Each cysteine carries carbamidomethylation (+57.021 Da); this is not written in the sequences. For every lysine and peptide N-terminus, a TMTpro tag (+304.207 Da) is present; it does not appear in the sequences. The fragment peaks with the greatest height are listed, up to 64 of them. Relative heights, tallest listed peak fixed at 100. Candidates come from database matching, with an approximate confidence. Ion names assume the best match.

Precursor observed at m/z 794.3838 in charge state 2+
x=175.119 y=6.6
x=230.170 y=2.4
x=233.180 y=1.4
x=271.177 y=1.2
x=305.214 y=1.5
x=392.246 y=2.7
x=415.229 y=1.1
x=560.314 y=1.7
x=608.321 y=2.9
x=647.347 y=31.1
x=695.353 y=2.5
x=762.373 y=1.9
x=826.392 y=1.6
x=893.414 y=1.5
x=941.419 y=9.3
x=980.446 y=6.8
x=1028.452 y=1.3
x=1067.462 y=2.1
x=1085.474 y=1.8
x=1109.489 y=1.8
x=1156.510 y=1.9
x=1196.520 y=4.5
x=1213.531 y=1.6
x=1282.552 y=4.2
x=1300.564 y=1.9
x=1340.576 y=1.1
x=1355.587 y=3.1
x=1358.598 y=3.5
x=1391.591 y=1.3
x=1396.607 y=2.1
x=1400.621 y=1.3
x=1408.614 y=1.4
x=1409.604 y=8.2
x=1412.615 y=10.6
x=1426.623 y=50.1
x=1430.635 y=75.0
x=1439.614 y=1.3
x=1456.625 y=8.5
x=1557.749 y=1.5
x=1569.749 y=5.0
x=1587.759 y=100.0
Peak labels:
ion	m/z
y_1 +R	175.12
y_6	560.31
y_7 +S	647.35
y_8 +D	762.37
y_9 +M	893.41
y_10 +S	980.45
y_11 +E	1109.49
y_12 +S	1196.52
b_1 +S	392.25
b_3 +SE	608.32
b_4 +S	695.35
b_5 +M	826.39
b_6 +D	941.42
b_7 +S	1028.45
b_8 +G	1085.47
b_9 +A	1156.51
b_10 +G	1213.53
b_11 +S	1300.56
y_2-NH3	271.18
y_4-NH3	415.23
b_8-H2O	1067.46
b_11-H2O	1282.55
parent	1587.76
whole tag	305.21
Potential peptides:
1. SSESMDSGAGSIR, 99%
Chemical formula: C56[13C]7H107N17[15N]2O26S; Theoretical neutral mass: 1586.7531 Da; Matched intensity: 52%; Bonds covered: 12 of 12; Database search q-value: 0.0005; Precursor neutral mass: 1586.753 Da

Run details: The sample comes from Rattus norvegicus. Conditions of this sample: material: hippocampus; time: aged (70 weeks old at start); tmt mix: ethanol gavage and water gavage rats; fraction: 10. Proteolytic enzyme: trypsin. Spectrometer: Q Exactive HF.